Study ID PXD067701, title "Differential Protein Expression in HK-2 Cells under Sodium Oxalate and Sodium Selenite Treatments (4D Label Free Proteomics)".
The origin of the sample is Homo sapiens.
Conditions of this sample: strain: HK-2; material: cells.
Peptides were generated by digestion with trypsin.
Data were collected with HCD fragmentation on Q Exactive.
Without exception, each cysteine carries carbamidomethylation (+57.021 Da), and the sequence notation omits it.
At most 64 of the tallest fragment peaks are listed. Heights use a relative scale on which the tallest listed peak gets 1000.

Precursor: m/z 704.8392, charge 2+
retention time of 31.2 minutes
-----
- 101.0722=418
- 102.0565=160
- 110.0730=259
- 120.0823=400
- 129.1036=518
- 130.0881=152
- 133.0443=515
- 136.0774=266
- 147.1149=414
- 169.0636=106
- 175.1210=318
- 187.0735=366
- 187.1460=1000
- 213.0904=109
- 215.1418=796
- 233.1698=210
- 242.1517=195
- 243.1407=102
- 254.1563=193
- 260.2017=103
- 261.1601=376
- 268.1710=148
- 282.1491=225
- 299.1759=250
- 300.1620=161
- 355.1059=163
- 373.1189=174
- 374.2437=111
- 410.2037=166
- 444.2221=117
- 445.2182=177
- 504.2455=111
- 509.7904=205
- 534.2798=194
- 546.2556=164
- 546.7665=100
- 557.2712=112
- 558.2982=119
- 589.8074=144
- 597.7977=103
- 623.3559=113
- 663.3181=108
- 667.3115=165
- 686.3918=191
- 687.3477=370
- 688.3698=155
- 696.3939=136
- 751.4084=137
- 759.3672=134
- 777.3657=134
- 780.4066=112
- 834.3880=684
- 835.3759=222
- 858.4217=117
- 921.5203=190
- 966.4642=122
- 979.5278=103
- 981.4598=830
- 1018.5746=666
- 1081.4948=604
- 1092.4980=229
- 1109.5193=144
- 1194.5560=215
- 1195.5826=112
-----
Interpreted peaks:
147.1149,y1
261.1601,y2
374.2437,y3
534.2798,y4
663.3181,y5
777.3657,y6
834.3880,y7
981.4598,y8
1109.5193,y9
187.0735,b2
300.1620,b3
129.1036,y1-H2O
130.0881,y1-NH3
1092.4980,y9-NH3
546.2556,y9-H2O 2+
169.0636,b2-H2O
282.1491,b3-H2O
102.0565,a1
299.1759,int(GLQ)
101.0722,imm Q
120.0823,imm F
133.0443,imm C(cam)
Proposed sequence: EGLQFGNECLNK (near certain, 99%)
Modifications: only the fixed ones | Monoisotopic mass: 1407.6453 Da | Mass error: +13.2 ppm | Explained intensity: 42% | Cleavages seen: 10 of 11 | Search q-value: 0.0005 | From protein: Charged multivesicular body protein 6 (CHMP6, Q96FZ7) | Position in protein: 102-113 | Precursor neutral mass: 1407.664 Da | Termini: one end was not made by the enzyme | Residues the ladder does not order: E1-G2